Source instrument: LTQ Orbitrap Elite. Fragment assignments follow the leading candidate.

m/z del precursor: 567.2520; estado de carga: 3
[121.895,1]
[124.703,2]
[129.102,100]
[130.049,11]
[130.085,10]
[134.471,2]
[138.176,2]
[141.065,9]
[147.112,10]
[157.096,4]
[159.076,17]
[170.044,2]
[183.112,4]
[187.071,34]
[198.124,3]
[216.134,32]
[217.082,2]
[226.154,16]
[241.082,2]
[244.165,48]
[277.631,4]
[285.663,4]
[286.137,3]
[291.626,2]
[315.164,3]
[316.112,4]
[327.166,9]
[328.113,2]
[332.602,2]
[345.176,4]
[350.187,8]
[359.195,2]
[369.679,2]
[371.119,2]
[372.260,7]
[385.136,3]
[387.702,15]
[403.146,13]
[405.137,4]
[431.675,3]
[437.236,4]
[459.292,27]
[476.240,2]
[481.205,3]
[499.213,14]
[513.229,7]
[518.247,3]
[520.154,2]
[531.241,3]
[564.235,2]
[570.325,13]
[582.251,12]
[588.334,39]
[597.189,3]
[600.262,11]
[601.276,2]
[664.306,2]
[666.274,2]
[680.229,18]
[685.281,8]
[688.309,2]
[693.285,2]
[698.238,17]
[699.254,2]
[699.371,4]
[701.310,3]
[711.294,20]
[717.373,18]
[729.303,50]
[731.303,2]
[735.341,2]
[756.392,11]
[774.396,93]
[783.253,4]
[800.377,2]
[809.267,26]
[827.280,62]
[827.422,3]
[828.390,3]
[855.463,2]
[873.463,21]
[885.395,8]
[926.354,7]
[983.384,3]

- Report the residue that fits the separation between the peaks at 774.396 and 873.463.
  Peak-to-peak difference 99.067; matches valine (V), residue mass 99.068.

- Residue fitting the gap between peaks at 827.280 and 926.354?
  The residue matching the gap of 99.074 is valine (V), residue mass 99.068.

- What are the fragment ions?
  129.102 → y1-H2O
130.085 → y1-NH3
147.112 → y1
157.096 → int VG
159.076 → int AD-CO
183.112 → b2-NH3
187.071 → int AD
198.124 → int SK-H2O
216.134 → int SK
217.082 → int DT
226.154 → y2-H2O
244.165 → y2
285.663 → y5-H2O^2
286.137 → int EVG
315.164 → b3
316.112 → int GEE
327.166 → int ESK-H2O
345.176 → int ESK
350.187 → y6-H2O^2
359.195 → y6^2
372.260 → y3
387.702 → y7^2
403.146 → int GEES
405.137 → b7-H2O^2
437.236 → y8^2
459.292 → y4
499.213 → b5-H3PO4
570.325 → y5-H2O
588.334 → y5
597.189 → b5
600.262 → b6-H3PO4
601.276 → y11-NH3^2
680.229 → b6-H2O
693.285 → y12^2
698.238 → b6
699.371 → y6-H2O
717.373 → y6
729.303 → b7-H3PO4
756.392 → y7-H2O
774.396 → y7
809.267 → b7-H2O
827.280 → b7
855.463 → y8-H2O
873.463 → y8
885.395 → b9-H3PO4
926.354 → b8

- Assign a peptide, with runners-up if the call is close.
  {"KADS(+79.97)DTEVGEESKPK": 0.99}

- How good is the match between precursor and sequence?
  The m/z should be 567.2523 in theory, so the error is -0.5 ppm.